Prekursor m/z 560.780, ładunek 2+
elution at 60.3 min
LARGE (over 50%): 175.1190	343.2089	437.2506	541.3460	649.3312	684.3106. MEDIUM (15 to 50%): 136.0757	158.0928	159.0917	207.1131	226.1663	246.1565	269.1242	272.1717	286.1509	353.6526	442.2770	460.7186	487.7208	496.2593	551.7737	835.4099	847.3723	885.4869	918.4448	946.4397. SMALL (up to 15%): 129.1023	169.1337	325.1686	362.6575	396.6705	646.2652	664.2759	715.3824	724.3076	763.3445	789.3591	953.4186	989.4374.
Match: ERWPDYVR (0.99)
Mods: none
Theoretical neutral mass: 1119.5461 Da
Explained intensity: 57%
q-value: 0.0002
From protein: ATP-dependent DNA/RNA helicase DHX36 (DHX36, Q9H2U1)
Location: 441-448
Measured neutral mass: 1119.545 Da
Order taken from the database: P4-D5
Fragment matches:
175.1190: y1+
684.3106: b5+
437.2506: y3+
649.3312: y5+
835.4099: y6+
136.0757: imm. Y
496.2593: y7++
269.1242: b2-NH3+
551.7737: p-H2O++
847.3723: b6+
159.0917: imm. W
286.1509: b2+
918.4448: a7+
946.4397: b7+
158.0928: y1-NH3+
325.1686: y5++

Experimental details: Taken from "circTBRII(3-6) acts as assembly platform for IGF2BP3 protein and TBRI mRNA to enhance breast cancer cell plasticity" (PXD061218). This one is from Homo sapiens. Sample conditions: strain: MDA-MB-231; material: cell lysate; extract: RNA pull-down with biotinylated antisense probe, on-bead tryptic digest. For digestion, trypsin was used. Run on Orbitrap Exploris 480, fragmented with HCD.